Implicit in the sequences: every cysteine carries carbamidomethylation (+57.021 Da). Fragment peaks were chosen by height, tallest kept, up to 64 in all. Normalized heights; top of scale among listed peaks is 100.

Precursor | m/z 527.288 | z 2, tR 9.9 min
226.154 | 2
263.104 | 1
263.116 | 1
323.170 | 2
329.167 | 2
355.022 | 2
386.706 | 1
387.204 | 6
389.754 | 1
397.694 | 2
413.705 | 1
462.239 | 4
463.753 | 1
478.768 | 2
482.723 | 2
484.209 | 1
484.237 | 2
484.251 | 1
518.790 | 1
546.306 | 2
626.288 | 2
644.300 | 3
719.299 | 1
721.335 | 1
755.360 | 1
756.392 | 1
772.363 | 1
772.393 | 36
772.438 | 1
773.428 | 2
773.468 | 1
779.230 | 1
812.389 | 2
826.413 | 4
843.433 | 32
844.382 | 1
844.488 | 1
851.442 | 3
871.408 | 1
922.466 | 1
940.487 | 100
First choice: IPAPERGEGK [strong]
PTMs: none
Share of listed intensity explained: 79%
Bond coverage: 4 of 9
From protein: Bifunctional protein FolD (folD, Q578R0)
Position in protein: 237-246
Precursor neutral mass: 1052.561 Da
Ions assigned:
- 329.167: y6-18^2+
- 386.706: y7^2+
- 413.705: y8-17^2+
- 462.239: y9-17^2+
- 546.306: y5
- 626.288: internal PERGEG
- 755.360: y7-17
- 772.393: y7
- 826.413: y8-17
- 843.433: y8
- 922.466: y9-18
- 940.487: y9

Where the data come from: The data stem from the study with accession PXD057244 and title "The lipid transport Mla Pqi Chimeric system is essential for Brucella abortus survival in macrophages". Material from Brucella abortus was analysed. Sample conditions: material: cell lysate; extract: Strep-tag affinity pull-down of MpcA (MagStrep XT beads). Proteins were subjected to digestion with trypsin. The spectra were recorded on timsTOF Pro.